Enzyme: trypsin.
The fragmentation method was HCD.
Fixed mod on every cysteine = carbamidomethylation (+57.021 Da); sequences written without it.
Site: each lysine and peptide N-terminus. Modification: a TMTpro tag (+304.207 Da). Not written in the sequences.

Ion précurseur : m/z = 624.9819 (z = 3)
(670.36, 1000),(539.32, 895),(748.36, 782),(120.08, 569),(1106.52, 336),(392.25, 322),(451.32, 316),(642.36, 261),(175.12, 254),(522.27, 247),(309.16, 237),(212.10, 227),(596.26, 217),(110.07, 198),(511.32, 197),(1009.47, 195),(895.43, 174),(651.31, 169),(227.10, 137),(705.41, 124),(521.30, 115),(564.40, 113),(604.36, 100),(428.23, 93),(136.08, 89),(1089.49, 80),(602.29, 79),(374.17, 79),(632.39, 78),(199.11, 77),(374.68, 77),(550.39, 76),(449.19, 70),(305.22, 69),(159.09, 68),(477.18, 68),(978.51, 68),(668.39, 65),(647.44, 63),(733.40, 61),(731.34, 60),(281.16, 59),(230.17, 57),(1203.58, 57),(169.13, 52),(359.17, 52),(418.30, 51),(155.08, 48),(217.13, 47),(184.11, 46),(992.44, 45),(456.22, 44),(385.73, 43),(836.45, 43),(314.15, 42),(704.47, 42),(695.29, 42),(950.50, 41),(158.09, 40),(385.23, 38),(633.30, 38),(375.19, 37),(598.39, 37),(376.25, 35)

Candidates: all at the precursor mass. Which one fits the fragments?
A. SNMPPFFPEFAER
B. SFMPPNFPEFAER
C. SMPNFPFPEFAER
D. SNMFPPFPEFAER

Choice B, SFMPPNFPEFAER.

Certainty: 99%
Annotation: 175.12 y1 | 375.19 y3 | 522.27 y4 | 651.31 y5 | 748.36 y6 | 374.68 y6++ | 895.43 y7 | 1009.47 y8 | 1106.52 y9 | 1203.58 y10 | 602.29 y10++ | 392.25 b1 | 539.32 b2 | 670.36 b3 | 978.51 b6 | 158.09 y1-NH3 | 633.30 y5-H2O | 731.34 y6-NH3 | 992.44 y8-NH3 | 1089.49 y9-NH3 | 521.30 b2-H2O | 511.32 a2 | 642.36 a3 | 184.11 internal PN-CO | 199.11 internal PE-CO | 212.10 internal PN | 227.10 internal PE | 309.16 internal PPN | 359.17 internal PNF | 374.17 internal FPE | 456.22 internal PPNF | 120.08 imm. F | 305.22 cleaved tag